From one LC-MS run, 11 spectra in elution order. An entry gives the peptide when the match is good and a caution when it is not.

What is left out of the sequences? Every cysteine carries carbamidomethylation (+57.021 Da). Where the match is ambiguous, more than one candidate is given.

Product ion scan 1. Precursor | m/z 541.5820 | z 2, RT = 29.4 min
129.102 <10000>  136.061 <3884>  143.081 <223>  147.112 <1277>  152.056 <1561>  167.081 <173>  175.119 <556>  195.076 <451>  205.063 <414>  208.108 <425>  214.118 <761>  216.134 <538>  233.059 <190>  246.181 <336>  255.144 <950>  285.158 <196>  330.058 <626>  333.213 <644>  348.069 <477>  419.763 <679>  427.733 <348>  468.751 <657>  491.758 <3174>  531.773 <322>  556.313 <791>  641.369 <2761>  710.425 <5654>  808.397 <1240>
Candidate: unidentified

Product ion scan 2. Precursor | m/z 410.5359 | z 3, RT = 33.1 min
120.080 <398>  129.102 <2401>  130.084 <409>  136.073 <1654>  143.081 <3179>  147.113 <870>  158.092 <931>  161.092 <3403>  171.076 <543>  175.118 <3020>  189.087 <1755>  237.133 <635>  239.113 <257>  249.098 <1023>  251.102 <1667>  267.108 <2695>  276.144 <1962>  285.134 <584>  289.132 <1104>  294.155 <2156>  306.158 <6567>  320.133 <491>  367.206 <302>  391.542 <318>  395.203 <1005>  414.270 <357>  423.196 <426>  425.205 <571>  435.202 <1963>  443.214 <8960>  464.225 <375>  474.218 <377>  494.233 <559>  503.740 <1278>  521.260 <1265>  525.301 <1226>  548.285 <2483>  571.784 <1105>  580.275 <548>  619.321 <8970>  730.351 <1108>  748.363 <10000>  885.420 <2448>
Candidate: unidentified

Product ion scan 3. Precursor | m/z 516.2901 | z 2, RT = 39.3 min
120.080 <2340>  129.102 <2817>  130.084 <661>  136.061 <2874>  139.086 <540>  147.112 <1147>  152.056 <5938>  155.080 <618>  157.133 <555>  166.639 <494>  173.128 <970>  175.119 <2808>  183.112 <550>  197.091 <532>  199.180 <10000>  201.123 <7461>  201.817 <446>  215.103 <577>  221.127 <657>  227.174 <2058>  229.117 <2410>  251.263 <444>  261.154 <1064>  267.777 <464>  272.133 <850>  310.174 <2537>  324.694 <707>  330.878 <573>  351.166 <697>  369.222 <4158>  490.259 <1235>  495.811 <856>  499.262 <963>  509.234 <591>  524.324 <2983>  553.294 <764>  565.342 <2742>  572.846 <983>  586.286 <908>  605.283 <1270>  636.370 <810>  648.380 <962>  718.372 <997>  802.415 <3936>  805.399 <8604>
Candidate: not identified

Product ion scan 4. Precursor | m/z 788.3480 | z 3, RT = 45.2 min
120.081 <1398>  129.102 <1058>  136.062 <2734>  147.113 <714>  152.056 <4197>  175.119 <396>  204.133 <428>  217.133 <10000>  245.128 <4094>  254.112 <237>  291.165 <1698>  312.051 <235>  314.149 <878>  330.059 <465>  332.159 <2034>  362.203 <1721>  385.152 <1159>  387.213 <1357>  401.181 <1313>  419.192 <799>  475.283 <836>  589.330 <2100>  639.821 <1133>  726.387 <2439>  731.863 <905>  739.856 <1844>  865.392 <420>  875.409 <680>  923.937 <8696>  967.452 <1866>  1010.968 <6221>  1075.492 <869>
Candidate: no confident match

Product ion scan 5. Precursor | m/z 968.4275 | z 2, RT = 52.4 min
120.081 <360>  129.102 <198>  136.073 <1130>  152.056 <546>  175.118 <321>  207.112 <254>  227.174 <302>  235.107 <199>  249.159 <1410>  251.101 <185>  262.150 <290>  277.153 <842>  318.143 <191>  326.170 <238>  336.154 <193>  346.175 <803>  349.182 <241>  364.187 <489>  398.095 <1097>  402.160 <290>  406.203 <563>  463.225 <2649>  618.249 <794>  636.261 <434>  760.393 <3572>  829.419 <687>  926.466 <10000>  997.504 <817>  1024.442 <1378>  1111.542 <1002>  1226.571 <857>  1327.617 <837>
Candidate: IYSFTDNAPS[Phospho]PSIGGSSR, 99%
Interpreted peaks: 175.12 y1; 262.15 y2; 349.18 y3; 406.20 y4; 463.23 y5; 760.39 y8; 1024.44 y10; 277.15 b2; 364.19 b3; 829.42 y9-H3PO4; 926.47 y10-H3PO4; 997.50 y11-H3PO4; 1111.54 y12-H3PO4; 1226.57 y13-H3PO4; 1327.62 y14-H3PO4; 346.18 b3-H2O; 249.16 a2; 207.11 internal SF-CO; 235.11 internal SF; 251.10 internal YS; 318.14 internal SFT-H2O; 336.15 internal SFT; 402.16 internal TDNA; 120.08 immonium F; 136.07 immonium Y

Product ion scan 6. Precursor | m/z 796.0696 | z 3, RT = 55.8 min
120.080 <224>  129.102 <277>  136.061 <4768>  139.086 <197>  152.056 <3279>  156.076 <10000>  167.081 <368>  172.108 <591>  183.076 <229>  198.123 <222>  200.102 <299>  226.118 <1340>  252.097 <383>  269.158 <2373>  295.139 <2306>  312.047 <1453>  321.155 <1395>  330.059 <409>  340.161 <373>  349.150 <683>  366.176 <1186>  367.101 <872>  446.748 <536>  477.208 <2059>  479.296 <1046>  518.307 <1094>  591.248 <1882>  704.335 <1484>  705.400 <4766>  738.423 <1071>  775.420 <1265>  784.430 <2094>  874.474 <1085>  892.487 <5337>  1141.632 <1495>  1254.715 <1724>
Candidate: unknown

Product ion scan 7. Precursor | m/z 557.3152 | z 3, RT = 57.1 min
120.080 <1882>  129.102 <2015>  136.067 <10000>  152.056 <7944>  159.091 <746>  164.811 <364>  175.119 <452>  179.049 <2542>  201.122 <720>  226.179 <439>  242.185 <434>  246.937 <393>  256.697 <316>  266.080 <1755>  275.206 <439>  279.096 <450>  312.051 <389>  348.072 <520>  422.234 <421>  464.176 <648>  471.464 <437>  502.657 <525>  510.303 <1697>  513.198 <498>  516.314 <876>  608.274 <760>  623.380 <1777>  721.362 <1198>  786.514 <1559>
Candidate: KGS[Phospho]LAALYDLAVLKK, 85%
Interpreted peaks: 275.21 y2; 786.51 y7; 608.27 b6; 721.36 b7; 129.10 y1-H2O; 510.30 b6-H3PO4; 623.38 b7-H3PO4

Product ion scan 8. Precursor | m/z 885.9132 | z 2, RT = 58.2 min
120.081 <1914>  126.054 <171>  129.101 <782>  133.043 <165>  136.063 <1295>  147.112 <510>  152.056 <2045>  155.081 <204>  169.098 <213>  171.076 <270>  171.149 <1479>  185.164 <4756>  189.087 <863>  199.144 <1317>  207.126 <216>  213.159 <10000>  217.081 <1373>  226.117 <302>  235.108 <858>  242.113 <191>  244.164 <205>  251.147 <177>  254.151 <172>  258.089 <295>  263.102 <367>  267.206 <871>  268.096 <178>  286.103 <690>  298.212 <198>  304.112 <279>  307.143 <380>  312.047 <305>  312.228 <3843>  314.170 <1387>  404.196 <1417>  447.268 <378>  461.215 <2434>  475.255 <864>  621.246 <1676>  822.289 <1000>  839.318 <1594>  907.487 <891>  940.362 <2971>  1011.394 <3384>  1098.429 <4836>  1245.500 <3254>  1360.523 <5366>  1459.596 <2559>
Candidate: unidentified

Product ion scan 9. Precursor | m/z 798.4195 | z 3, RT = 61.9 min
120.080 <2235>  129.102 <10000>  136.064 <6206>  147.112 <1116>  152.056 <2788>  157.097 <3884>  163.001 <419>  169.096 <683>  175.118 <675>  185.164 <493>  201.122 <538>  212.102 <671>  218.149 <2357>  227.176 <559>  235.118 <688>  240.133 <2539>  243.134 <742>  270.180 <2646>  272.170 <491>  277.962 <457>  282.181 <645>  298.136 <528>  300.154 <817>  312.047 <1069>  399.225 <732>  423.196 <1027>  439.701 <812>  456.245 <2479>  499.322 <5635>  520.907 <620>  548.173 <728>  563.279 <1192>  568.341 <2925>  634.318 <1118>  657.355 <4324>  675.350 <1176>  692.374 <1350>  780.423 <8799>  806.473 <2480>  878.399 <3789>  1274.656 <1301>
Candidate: no reliable match

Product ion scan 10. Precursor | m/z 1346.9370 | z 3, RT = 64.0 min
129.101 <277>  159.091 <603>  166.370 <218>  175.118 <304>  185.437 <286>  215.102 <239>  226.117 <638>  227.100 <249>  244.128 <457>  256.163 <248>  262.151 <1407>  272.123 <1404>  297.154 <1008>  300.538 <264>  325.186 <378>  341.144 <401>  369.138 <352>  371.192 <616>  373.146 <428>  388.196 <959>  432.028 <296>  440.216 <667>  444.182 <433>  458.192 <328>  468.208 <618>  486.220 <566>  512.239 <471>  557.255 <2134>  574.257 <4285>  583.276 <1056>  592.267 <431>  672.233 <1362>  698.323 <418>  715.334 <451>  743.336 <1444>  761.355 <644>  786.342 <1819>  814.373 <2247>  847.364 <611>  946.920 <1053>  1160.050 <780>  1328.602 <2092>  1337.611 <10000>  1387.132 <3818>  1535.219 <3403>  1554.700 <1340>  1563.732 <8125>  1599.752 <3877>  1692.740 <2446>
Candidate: no confident match

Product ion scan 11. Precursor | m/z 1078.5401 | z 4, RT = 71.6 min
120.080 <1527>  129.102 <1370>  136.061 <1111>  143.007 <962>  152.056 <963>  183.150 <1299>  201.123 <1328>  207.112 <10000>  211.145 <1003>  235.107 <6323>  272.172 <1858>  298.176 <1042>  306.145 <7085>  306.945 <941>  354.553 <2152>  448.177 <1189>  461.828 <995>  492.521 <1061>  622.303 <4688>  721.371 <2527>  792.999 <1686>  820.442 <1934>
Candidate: SFAMSAVITEGVKPTLSELEKFEDQPEGIDLEVVTESTGK, 60%
Interpreted peaks: 622.30 y6; 721.37 y7; 820.44 y8; 235.11 b2; 306.15 b3; 129.10 y1-H2O; 207.11 a2; 201.12 internal LS; 120.08 immonium F

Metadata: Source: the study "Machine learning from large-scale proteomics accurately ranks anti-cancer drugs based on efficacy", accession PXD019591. The sample originates from Homo sapiens. Conditions of this sample: material: cancer cell line. Proteolytic enzyme: trypsin. These spectra were measured on Q Exactive Plus.